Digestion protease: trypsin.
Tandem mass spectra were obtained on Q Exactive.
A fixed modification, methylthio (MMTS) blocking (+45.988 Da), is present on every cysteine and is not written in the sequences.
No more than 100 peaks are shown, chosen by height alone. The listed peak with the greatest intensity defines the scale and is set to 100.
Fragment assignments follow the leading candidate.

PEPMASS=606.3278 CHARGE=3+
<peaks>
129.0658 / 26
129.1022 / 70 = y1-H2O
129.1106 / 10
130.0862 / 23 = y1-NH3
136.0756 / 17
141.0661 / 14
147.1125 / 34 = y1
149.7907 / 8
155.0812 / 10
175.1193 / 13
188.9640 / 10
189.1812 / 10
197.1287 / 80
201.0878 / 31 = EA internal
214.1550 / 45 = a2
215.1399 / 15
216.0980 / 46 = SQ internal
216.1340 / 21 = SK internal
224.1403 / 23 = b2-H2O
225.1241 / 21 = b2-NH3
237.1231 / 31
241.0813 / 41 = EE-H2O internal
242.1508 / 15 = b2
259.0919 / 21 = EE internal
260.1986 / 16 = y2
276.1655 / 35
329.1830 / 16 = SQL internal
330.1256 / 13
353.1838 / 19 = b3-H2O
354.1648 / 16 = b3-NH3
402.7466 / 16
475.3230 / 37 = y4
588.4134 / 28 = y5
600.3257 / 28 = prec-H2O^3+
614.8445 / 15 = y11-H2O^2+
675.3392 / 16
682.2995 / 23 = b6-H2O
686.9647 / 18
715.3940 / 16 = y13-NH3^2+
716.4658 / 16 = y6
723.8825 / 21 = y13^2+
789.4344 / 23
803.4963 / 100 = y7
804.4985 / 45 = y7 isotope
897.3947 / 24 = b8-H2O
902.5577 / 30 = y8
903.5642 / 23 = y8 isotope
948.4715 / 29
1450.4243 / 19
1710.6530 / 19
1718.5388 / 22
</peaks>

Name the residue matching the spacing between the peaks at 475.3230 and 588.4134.
The gap amounts to 113.0904; the matching residue is leucine or isoleucine (L/I) at residue mass 113.0841.

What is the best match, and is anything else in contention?
  QLEEAESQVSQLSKIK (99%)

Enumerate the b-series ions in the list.
b2.